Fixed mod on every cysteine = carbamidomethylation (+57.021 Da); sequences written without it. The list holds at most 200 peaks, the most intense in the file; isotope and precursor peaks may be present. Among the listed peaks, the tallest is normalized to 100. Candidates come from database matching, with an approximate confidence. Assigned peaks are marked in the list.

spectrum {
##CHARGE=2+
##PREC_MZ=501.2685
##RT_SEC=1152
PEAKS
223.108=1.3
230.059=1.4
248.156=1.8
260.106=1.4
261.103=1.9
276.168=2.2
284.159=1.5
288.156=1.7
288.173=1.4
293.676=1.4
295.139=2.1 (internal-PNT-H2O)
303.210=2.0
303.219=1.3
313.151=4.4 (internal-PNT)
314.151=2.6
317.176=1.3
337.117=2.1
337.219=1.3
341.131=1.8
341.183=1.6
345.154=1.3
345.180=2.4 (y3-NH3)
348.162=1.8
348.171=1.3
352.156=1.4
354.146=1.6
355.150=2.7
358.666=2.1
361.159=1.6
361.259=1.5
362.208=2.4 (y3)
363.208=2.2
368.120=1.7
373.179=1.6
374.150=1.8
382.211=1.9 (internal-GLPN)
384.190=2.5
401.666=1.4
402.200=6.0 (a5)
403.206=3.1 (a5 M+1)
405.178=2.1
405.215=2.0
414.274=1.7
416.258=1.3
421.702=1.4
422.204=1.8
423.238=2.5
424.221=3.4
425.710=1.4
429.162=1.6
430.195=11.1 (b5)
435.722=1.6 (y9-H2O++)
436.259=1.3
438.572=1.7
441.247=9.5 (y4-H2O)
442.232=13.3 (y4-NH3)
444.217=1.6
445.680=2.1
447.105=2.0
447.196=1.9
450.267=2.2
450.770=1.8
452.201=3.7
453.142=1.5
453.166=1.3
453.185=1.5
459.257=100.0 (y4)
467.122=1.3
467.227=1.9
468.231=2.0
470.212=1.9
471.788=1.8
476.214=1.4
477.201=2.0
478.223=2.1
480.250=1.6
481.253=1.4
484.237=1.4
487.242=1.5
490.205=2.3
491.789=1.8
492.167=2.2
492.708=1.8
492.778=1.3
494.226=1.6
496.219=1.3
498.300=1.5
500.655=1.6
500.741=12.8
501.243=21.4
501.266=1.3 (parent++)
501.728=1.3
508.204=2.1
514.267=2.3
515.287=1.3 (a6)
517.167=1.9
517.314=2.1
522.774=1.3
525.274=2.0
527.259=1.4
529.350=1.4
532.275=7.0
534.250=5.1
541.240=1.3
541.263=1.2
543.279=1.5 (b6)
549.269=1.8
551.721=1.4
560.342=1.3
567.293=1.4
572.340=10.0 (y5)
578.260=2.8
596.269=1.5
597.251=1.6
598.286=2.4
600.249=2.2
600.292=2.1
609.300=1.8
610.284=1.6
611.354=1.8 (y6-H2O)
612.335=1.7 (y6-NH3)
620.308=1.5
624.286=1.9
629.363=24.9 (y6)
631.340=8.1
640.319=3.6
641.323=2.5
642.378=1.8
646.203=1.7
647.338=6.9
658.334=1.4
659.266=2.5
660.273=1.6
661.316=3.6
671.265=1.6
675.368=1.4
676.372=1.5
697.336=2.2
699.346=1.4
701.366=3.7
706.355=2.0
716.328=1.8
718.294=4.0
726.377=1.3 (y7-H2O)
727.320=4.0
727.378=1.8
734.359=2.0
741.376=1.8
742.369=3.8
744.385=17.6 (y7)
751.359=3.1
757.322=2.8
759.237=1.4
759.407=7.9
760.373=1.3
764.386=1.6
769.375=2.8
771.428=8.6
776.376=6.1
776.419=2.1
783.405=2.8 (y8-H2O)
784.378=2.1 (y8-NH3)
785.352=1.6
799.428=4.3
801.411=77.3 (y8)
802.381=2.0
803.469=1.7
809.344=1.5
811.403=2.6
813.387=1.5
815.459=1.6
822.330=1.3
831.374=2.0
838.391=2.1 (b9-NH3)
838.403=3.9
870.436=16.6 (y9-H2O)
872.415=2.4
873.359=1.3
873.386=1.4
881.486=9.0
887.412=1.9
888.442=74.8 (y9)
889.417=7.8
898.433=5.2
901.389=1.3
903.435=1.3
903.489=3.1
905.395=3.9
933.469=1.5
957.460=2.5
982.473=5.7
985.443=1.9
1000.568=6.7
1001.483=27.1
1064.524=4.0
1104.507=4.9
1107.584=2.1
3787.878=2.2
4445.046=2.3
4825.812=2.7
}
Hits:
1. LSGDGLPNTK: 99%
Modified residues: none
Calculated mass: 1000.5189 Da
Share of listed intensity explained: 47%
Backbone bonds with an ion: 7 of 9
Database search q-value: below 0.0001
Measured neutral mass: 1000.522 Da

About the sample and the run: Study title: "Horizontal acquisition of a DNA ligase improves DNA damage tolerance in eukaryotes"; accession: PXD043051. The sample material stems from Adineta vaga. Experimental condition: material: whole animal soluble protein extract. The peptides come from proteins digested with trypsin. The instrument was timsTOF Pro.